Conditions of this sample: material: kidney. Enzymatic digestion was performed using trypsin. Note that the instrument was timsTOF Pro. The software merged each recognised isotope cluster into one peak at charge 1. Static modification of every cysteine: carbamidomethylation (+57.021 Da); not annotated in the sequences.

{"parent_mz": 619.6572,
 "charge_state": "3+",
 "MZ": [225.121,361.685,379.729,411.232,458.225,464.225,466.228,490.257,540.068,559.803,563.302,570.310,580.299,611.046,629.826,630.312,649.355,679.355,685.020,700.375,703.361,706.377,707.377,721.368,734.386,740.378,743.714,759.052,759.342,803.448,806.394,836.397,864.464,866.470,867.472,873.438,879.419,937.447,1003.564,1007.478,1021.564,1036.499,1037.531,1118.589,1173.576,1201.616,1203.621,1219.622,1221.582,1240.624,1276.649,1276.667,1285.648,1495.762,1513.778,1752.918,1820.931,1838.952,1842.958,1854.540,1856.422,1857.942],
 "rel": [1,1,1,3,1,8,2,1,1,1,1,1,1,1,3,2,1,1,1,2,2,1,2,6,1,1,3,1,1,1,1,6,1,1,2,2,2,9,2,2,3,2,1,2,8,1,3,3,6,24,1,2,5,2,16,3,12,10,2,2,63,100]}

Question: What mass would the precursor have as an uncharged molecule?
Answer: By the relation M = (m/z − 1.00728) × 3, M is 1855.950 Da.

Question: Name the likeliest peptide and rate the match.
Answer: EK(hib)NLLHVTDTGVGMTR - 90%

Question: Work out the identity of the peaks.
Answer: 411.232 b6²⁺, 458.225 b3, 464.225 y4, 559.803 b9-H2O²⁺, 563.302 y5, 700.375 y13²⁺, 703.361 y7-H2O, 721.368 y7, 803.448 b6-H2O, 836.397 y8, 864.464 y15²⁺, 937.447 y9, 1003.564 b8-H2O, 1021.564 b8, 1036.499 y10, 1118.589 b9-H2O, 1173.576 y11, 1219.622 b10-H2O, 1276.649 b11-H2O, 1495.762 y14-H2O, 1513.778 y14